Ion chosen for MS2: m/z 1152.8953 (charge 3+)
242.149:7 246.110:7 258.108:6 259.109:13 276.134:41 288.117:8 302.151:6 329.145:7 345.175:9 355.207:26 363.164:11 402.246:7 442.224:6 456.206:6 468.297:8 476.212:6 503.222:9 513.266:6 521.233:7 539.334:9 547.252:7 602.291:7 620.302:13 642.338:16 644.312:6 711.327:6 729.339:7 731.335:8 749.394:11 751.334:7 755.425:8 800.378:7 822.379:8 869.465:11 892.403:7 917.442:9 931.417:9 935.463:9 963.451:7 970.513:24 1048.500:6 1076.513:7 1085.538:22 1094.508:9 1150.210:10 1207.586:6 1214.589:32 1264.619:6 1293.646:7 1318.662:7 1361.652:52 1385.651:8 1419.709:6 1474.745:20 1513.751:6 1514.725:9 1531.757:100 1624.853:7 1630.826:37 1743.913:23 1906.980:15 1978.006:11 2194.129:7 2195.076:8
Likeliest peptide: FQSSAVMALQEASEAYLVGLFEDTNLCAIHAK, near certain, 99%
Modified residues: none | Molecular formula: C153H238N38O49S2 | Calculated monoisotopic mass: 3455.6741 Da | Error: -2.9 ppm | Share of listed intensity explained: 75% | Backbone bonds with an ion: 23 of 31 | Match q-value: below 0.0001
Fragment matches:
m/z 242.149: int LQ
m/z 246.110: int SSA
m/z 258.108: int QE
m/z 259.109: b2-17
m/z 276.134: b2
m/z 288.117: int EAS
m/z 302.151: int AVM
m/z 329.145: int QEA
m/z 345.175: int SSAV
m/z 355.207: y3
m/z 363.164: b3
m/z 468.297: y4
m/z 503.222: b5-18
m/z 521.233: b5
m/z 539.334: y5
m/z 602.291: b6-18
m/z 620.302: b6
m/z 642.338: y6
m/z 751.334: b7
m/z 755.425: y7
m/z 822.379: b8
m/z 869.465: y8
m/z 917.442: b9-18
m/z 935.463: b9
m/z 970.513: y9
m/z 1085.538: y10
m/z 1214.589: y11
m/z 1361.652: y12
m/z 1474.745: y13
m/z 1513.751: y14-18
m/z 1514.725: y14-17
m/z 1531.757: y14
m/z 1630.826: y15
m/z 1743.913: y16
m/z 1906.980: y17
m/z 1978.006: y18

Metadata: This sample is of Mus musculus origin. Sample details: material: nuclear extract; extract: GFP-trap immunoprecipitate. Proteins were cut into peptides with trypsin. Spectra were recorded on Q Exactive HF-X using HCD fragmentation.